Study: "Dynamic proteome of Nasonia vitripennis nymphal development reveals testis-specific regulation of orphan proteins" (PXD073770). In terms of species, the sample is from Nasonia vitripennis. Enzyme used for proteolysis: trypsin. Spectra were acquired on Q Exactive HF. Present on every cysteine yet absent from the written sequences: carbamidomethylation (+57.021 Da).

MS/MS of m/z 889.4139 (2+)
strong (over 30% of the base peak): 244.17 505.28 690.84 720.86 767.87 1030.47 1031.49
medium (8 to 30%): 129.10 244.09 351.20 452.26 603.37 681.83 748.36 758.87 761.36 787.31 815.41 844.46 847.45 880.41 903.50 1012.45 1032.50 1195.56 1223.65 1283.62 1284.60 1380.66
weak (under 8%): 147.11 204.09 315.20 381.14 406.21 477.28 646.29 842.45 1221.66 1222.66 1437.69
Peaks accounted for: 147.11 (y1 +K), 244.17 (y2 +P), 315.20 (y3 +A), 452.26 (y4 +H), 761.36 (y7 +HGD), 1030.47 (y10 +PGD), 1283.62 (y13 +PGV), 1380.66 (y14 +P), 690.84 (y14(2+)), 1437.69 (y15 +G), 767.87 (y16(2+) +P), 244.09 (b2 +EN), 748.36 (b8), 129.10 (y1-18), 1012.45 (y10-18), 681.83 (y14-18(2+)), 758.87 (y16-18(2+)), 381.14 (b4-17), 880.41 (precursor-18(2+)), 351.20 (PPGV internal), 406.21 (PGPPG internal), 505.28 (PGPPGV internal)
Peptide: ENPGPPGVPGDHGDHAPK 99%
PTMs: none
Calculated monoisotopic mass: 1776.8180 Da
Error: -2.6 ppm
Share of listed intensity explained: 68%
Neutral mass: 1776.813 Da
Stretches of unproven order: E1-N2, P6-V8, P9-D11, H12-D14